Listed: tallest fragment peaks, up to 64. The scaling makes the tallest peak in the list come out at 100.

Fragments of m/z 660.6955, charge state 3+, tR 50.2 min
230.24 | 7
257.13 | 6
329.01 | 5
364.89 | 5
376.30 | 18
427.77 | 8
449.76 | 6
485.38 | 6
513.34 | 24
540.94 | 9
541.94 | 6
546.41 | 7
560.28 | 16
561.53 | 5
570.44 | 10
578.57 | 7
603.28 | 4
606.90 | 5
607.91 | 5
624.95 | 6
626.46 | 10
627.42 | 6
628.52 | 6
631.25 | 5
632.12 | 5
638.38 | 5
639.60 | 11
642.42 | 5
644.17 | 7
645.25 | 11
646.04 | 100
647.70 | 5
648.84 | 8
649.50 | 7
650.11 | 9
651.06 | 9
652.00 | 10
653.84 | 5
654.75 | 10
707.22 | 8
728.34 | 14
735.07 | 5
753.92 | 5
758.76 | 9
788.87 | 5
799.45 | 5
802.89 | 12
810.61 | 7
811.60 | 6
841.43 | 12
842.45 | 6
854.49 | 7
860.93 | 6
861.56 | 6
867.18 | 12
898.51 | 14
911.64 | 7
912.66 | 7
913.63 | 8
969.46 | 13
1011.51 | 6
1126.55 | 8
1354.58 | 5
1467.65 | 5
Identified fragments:
  376.30 y1
  513.34 y2
  257.13 y2++
  626.46 y3
  854.49 y4
  427.77 y4++
  969.46 y5
  485.38 y5++
  570.44 y7++
  560.28 b3
  728.34 b5
  841.43 b6
  898.51 b7
  449.76 b7++
  1011.51 b8
  1126.55 b9
  1354.58 b10
  1467.65 b11
  654.75 p-H2O+++
  842.45 b6 13C
Best match: (+229.16)-ESNPALGIDC(+125.05)LHK(+229.16) (confidence 0.99)
Chemical formula: C81[13C]8H144N20[15N]2O26S
Precursor mass error: +4.8 ppm
Intensity explained: 34%
Cleavages seen: 9 of 12
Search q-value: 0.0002
Measured neutral mass: 1979.065 Da
Order not shown by the fragments: E1-N3, P4-A5

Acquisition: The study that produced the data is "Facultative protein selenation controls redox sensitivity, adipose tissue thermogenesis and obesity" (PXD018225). The specimen is from Mus musculus. For digestion, trypsin was used. Recorded with CID fragmentation (instrument: LTQ Orbitrap Velos). MS2 resolution: low (0.5 m/z tolerance).